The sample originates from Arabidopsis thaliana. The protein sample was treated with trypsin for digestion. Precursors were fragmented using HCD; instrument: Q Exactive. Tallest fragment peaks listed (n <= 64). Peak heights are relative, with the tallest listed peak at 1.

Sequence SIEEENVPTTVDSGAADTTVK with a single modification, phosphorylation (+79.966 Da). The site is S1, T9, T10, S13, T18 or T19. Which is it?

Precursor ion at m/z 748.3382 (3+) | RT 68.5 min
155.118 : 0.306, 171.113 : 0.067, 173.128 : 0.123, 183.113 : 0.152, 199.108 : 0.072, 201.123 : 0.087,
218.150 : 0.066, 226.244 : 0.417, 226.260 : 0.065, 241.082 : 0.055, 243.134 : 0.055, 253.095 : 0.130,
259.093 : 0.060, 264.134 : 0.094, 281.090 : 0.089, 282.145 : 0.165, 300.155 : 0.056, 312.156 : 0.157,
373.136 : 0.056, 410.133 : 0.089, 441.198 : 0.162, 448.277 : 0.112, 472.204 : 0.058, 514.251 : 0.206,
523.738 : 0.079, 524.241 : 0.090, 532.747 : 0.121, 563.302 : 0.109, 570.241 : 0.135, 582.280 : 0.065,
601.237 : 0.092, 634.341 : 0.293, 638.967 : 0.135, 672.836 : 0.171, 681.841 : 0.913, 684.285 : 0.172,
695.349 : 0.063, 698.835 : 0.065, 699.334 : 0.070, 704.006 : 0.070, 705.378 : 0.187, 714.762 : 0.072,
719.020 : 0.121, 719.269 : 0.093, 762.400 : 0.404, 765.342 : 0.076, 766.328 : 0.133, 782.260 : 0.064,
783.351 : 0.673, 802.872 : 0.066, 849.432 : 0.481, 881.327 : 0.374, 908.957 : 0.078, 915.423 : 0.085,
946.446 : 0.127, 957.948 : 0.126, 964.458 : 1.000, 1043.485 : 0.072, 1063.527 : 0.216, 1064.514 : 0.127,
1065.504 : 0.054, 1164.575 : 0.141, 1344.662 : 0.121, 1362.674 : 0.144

The modification is located at S1, i.e. S[Phospho]IEEENVPTTVDSGAADTTVK. There is a fit between y14++ at 681.841, b7 at 881.327 and y14 at 1362.674 and S1, and none between y14++ at 681.841, b7 at 881.327 and y14 at 1362.674 and T9. y14++ at 681.841, b7 at 881.327 and y14 at 1362.674 will fit S1 but will not fit T10. y14++ at 681.841, y9 at 849.432 and y10 at 964.458 can be matched with the modification on S1, but not with it on S13.

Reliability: 99%
Fragment ions: 448.277 = y4 | 563.302 = y5 | 634.341 = y6 | 705.378 = y7 | 762.400 = y8 | 849.432 = y9 | 964.458 = y10 | 1063.527 = y11 | 1164.575 = y12 | 1362.674 = y14 | 681.841 = y14++ | 281.090 = b2 | 410.133 = b3 | 782.260 = b6 | 881.327 = b7 | 946.446 = y10-H2O | 1344.662 = y14-H2O | 672.836 = y14-H2O++ | 183.113 = b2-H3PO4 | 312.156 = b3-H3PO4 | 441.198 = b4-H3PO4 | 570.241 = b5-H3PO4 | 684.285 = b6-H3PO4 | 783.351 = b7-H3PO4 | 253.095 = a2 | 171.113 = PT-CO internal | 173.128 = TV-CO internal | 199.108 = PT internal | 201.123 = TV internal | 241.082 = EE-H2O internal | 243.134 = IE internal | 259.093 = EE internal | 282.145 = PTT-H2O internal | 300.155 = PTT internal | 373.136 = EEN internal | 472.204 = EENV internal | 514.251 = PTTVD internal